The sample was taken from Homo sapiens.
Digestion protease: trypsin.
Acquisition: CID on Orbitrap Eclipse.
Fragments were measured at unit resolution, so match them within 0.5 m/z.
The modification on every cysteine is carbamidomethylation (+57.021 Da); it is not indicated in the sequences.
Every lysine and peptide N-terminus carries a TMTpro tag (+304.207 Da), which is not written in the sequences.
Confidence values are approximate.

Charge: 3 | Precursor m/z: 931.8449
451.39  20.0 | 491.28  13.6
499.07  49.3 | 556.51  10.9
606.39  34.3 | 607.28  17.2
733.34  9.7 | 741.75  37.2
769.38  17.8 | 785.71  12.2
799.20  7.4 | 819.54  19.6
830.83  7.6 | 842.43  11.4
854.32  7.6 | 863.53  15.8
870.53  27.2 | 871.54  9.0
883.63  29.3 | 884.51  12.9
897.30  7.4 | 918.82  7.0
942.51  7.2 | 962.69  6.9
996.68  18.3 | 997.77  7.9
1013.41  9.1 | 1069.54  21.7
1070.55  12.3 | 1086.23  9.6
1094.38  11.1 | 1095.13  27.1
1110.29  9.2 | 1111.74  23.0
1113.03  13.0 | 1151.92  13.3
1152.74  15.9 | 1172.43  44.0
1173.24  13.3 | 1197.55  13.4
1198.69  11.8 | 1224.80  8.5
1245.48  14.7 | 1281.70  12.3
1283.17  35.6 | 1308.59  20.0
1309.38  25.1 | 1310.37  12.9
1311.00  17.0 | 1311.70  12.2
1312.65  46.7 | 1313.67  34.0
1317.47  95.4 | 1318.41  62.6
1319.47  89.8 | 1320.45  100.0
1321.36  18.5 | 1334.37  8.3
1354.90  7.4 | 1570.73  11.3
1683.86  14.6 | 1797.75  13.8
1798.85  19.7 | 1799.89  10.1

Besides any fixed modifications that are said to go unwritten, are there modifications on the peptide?
No modifications to list.

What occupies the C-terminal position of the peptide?
That is lysine (K).

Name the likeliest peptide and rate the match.
WDYTAQQDQELDIKK (confident)

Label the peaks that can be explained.
y1 at 451.39; y2 at 883.63; y3 at 996.68; y3++ at 499.07; y4 at 1111.74; y4++ at 556.51; y5 at 1224.80; y7++ at 741.75; y8++ at 799.20; y11++ at 962.69; y12++ at 1013.41; b1 at 491.28; b2 at 606.39; b3 at 769.38; b4 at 870.53; b6 at 1069.54; b7 at 1197.55; b8 at 1312.65; b10++ at 785.71; b12 at 1797.75; b14++ at 1172.43; y10-NH3++ at 918.82; b2 isotope at 607.28; b4 isotope at 871.54; y2 isotope at 884.51; y3 isotope at 997.77; b6 isotope at 1070.55; b7 isotope at 1198.69; b8 isotope at 1313.67

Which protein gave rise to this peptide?
Cytoplasmic protein NCK2 (NCK2, O43639), residues 11 to 25.

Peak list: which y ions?
y1, y2, y3, y4, y5, y7, y8, y11 and y12.